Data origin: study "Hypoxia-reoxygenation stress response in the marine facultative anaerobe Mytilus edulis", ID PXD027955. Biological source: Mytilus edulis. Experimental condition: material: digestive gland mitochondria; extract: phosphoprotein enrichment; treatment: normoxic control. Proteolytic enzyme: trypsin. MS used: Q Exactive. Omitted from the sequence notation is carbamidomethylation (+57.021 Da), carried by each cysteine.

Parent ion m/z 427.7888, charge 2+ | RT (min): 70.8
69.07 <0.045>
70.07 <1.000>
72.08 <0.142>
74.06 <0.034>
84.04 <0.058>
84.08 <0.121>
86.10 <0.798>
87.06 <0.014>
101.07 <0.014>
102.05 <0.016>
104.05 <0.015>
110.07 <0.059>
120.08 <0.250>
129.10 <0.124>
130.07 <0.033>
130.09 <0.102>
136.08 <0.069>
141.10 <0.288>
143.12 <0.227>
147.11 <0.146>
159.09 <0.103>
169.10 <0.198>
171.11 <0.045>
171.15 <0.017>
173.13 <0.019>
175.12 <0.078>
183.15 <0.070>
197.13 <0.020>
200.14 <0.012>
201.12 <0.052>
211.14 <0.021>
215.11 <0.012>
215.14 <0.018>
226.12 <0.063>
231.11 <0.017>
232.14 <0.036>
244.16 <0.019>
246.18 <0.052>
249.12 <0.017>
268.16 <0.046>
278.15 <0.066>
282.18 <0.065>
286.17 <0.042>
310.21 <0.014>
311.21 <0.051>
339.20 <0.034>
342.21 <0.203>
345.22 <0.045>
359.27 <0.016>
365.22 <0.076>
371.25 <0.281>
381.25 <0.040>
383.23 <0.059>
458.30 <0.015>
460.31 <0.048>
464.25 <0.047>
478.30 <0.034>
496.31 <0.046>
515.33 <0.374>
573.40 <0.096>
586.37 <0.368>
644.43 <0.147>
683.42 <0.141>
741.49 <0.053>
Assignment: LPALTIVK
Estimated probability: 0.99
Mods: none | Error: -0.8 ppm | Matched intensity: 60% | Cleavages seen: 7 of 7 | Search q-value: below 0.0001 | Order taken from the database: none
Fragment annotation: imm(P) 70.07 | imm(L/I) 86.10 | PA-CO internal 141.10 | y7^2+ 371.25 | PA internal 169.10 | y6 644.43 | y1 147.11 | imm(V) 72.08 | y1-H2O 129.10 | imm(K-NH3) 84.08 | y1-NH3 130.09 | y5 573.40 | a2 183.15 | b3 282.18 | PALT internal 383.23 | y7 741.49 | y2 246.18 | y4 460.31 | b5 496.31 | ALT-H2O internal 268.16 | ALT internal 286.17 | imm(T) 74.06 | b5-H2O 478.30 | b2 211.14 | LT-H2O internal 197.13 | LT internal 215.14 | y3 359.27